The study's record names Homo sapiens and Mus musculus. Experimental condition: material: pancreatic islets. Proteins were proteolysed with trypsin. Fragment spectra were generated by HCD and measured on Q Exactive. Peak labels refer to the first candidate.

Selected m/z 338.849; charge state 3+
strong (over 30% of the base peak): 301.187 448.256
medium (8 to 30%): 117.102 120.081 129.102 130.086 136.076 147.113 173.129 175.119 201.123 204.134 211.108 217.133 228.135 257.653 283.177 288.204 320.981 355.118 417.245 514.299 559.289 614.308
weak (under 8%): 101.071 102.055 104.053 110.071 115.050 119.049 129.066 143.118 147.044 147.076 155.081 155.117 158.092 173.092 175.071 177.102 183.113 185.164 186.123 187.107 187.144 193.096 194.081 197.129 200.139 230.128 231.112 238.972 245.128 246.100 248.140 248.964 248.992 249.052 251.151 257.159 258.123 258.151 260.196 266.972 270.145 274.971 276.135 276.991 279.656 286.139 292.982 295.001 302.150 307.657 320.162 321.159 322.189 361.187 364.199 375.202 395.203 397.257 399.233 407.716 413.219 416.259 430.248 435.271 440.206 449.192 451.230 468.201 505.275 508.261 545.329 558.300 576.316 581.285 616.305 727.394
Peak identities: 147.11 y1, 260.20 y2, 397.26 y3, 614.31 y5, 307.66 y5++, 727.39 y6, 364.20 y6++, 407.72 y7++, 451.23 y8++, 201.12 b2, 129.10 y1-H2O, 130.09 y1-NH3, 183.11 b2-H2O, 270.15 b3-H2O, 173.13 a2, 110.07 imm H
Shortlist:
1. LSSLGC[Carbamidomethyl]HLK (prob. 0.90)
Calculated monoisotopic mass: 1013.5328 Da
Bonds covered: 7 of 8
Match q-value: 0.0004
Protein match: Arginase-2, mitochondrial (ARG2, P78540)